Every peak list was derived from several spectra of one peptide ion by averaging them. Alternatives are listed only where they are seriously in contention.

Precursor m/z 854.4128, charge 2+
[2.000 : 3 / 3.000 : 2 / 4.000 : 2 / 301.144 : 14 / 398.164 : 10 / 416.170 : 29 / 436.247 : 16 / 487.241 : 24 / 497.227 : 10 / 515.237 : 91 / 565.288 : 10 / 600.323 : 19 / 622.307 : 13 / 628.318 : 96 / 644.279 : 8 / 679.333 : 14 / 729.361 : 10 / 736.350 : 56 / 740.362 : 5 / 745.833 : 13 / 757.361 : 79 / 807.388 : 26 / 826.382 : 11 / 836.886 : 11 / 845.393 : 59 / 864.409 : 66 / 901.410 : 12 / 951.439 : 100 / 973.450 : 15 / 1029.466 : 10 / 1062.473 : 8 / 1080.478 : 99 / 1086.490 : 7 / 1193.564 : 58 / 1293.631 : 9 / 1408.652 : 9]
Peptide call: GKDDVIESGAGGGEFAAK (prob. 99%)
Modified residues: none
Formula: C72H114N20O28
Calculated monoisotopic mass: 1706.8111 Da
Intensity explained: 94%
Bond coverage: 13 of 17
Protein: Aquaporin PIP2-1 (PIP2-1, Q84RL7)
Location: 2-19
Annotated peaks: b3 301.144; b4-H2O 398.164; b4 416.170; y4 436.247; a5 487.241; b5-H2O 497.227; b5 515.237; y5 565.288; a6 600.323; y6 622.307; b6 628.318; y7 679.333; a7 729.361; y8 736.350; b16++ 745.833; b7 757.361; y9 807.388; b8-H2O 826.382; precursor-H2O++ 845.393; y10 864.409; b9 901.410; y11 951.439; b11 1029.466; y12-H2O 1062.473; y12 1080.478; b12 1086.490; y13 1193.564

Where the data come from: The analysed material came from Zea mays. Fragmentation used: CID.